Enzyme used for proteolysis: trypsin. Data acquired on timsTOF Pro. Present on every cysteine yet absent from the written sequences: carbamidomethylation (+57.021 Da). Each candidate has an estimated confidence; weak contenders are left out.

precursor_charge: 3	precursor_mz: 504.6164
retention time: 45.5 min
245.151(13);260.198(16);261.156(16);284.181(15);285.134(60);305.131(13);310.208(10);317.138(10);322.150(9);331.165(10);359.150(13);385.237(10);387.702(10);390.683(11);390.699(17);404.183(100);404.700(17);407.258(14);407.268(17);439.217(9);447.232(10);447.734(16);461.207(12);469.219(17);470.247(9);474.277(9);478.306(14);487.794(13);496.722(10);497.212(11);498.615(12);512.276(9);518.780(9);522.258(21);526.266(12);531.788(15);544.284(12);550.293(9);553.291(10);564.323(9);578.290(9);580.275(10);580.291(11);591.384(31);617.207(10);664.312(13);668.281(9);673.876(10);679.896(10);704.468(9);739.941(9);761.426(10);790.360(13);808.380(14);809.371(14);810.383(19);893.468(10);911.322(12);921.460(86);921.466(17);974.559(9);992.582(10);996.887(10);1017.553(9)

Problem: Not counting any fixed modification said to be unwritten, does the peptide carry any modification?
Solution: No, there is none to report.

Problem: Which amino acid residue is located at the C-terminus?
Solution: K, that is, lysine.

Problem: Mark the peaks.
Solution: 260.198 = y2 | 285.134 = b2 | 331.165 = b6-H2O(2+) | 404.183 = b3-H2O | 407.268 = y3 | 478.306 = y4 | 498.615 = precursor-H2O(3+) | 544.284 = b10-H2O(2+) | 550.293 = a5 | 553.291 = b10(2+) | 578.290 = b5 | 591.384 = y5 | 704.468 = y6 | 790.360 = b7-H2O | 808.380 = b7 | 893.468 = a8 | 921.460 = b8 | 974.559 = y9-NH3

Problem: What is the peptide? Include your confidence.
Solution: HFHVGTELLAFIK
Est. probability: 0.99
Other candidates: none

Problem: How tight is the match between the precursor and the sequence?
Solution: m/z calculated: 504.6172. Resulting error: -1.5 ppm.

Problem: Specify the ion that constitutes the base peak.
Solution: Ion b3-H2O is the peak at m/z 404.183: the first 3 residues (HFH), charge 1+ after loss of water.

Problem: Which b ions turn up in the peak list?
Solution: b2, b5, b7, b8 and b10.